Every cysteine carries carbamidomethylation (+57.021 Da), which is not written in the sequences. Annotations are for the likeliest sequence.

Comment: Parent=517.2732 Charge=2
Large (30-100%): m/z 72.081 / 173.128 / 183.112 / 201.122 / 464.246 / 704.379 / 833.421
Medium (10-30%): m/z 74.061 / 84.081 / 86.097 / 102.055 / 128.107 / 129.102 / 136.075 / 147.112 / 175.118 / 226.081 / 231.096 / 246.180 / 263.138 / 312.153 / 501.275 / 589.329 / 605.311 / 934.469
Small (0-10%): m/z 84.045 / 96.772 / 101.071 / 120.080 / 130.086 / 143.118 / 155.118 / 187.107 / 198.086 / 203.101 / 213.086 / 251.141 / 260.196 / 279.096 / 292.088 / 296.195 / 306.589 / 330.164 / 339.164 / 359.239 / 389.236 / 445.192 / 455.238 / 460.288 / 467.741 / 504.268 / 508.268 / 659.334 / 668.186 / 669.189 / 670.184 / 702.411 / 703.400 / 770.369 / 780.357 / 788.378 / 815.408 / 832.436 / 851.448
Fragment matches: 147.112 y1 +K, 260.196 y2 +L, 389.236 y3 +Q[Deamidated], 504.268 y4 +D, 605.311 y5 +T, 704.379 y6 +V, 833.421 y7 +E, 934.469 y8 +T, 467.741 y8++, 201.122 b2 +VT, 330.164 b3 +E, 129.102 y1-H2O, 130.086 y1-NH3, 815.408 y7-H2O, 183.112 b2-H2O, 312.153 b3-H2O, 173.128 a2, 508.268 p-H2O++, 203.101 internal-TE-CO, 213.086 internal-TE-H2O, 231.096 internal-TE, 445.192 internal-EVTD, 72.081 imm V, 74.061 imm T, 84.045 imm E-H2O, 84.081 imm K-NH3, 86.097 imm L/I, 102.055 imm E
Ranked matches:
1) VTEVTDQ[Deamidated]LK	99%
Modifications: deamidation on Q7 | Chemical formula: C44H76N10O18 | Calculated mass: 1032.5339 Da | Mass error: -2.0 ppm | Explained intensity: 64% | Bonds covered: 8 of 8 | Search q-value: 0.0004 | Neutral mass: 1032.532 Da | Stretches of unproven order: none

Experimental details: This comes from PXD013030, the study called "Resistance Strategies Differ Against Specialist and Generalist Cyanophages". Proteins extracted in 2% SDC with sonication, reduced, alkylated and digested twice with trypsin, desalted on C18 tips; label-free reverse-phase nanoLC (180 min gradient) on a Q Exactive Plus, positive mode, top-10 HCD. Recorded for this sample: organism: Synechococcus; treatment: cyanophage infection. Proteolysis was carried out with trypsin. The data were collected using HCD fragmentation.